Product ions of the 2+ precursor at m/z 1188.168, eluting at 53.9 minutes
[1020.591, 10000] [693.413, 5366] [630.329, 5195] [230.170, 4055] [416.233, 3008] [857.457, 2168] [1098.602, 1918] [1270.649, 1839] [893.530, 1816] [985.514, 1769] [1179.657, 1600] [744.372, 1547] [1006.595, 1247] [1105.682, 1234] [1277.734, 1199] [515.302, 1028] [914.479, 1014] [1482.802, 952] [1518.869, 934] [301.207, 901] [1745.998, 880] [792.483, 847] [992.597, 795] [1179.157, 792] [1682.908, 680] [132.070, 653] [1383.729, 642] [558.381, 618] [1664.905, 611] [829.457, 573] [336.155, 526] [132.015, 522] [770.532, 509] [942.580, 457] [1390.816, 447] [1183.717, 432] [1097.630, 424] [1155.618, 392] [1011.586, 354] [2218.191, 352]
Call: (tmt)-ADVDNLGALGDIVTVK(tmt)PGY (99%)
Calculated monoisotopic mass: 2374.3150 Da
Backbone bonds with an ion: 17 of 18
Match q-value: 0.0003
Taxon: Oceanidesulfovibrio marinus
Measured neutral mass: 2374.321 Da
Peptide ends: one end was not made by the enzyme
Ion assignments: 1020.591 -> b16(2+), 693.413 -> y4, 630.329 -> b4, 230.170 -> intact tag, 416.233 -> b2, 857.457 -> b6, 1098.602 -> b9, 1270.649 -> b11, 893.530 -> y6, 985.514 -> b8, 1179.657 -> precursor-17(2+), 744.372 -> b5, 1105.682 -> y8, 1277.734 -> y10, 515.302 -> b3, 914.479 -> b7, 1482.802 -> b13, 1518.869 -> y13, 301.207 -> b1, 1745.998 -> y15, 792.483 -> y5, 992.597 -> y7, 1179.157 -> precursor-18(2+), 1682.908 -> b15, 1383.729 -> b12, 558.381 -> int(TVK(tmt)), 1664.905 -> b15-18, 829.457 -> a6, 336.155 -> y3, 1390.816 -> y11, 1097.630 -> b18(2+), 1155.618 -> b10, 1011.586 -> b16-18(2+)

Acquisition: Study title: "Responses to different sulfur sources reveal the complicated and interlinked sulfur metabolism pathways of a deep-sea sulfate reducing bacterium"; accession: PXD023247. Origin (species): Oceanidesulfovibrio marinus. The sample: run type: fraction series; strain: CS1; material: cells. Cleavage enzyme: trypsin. Precursors were fragmented using HCD; instrument: Q Exactive Plus.